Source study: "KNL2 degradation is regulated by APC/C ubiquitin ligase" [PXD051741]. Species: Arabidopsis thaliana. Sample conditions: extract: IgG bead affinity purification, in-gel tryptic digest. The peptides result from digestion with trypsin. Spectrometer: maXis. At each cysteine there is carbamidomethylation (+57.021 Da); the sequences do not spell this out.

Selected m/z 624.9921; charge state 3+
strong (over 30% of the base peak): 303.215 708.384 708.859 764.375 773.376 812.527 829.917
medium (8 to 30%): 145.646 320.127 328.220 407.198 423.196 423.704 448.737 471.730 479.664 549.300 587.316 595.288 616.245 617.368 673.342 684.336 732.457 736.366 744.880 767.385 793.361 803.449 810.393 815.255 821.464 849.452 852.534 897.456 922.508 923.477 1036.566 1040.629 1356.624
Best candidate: TLLEAGDHILNMFDKR
How sure: 99%
Molecular formula: C82H133N23O25S
Theoretical neutral mass: 1871.9564 Da
Mass error: -1.0 ppm
Backbone bonds with an ion: 9 of 15
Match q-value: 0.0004
Cleavage: one end was not made by the enzyme
Order taken from the database: T1-L2, G6-D7, N11-D14, K15-R16
Ions assigned: [(303.215, "y2"), (328.220, "b3"), (423.196, "int GDHI"), (587.316, "y9++"), (673.342, "y11++"), (708.859, "y12++"), (764.375, "y13-H2O++"), (773.376, "y13++"), (793.361, "y6-NH3"), (810.393, "y6"), (829.917, "y14++"), (923.477, "y7"), (1036.566, "y8")]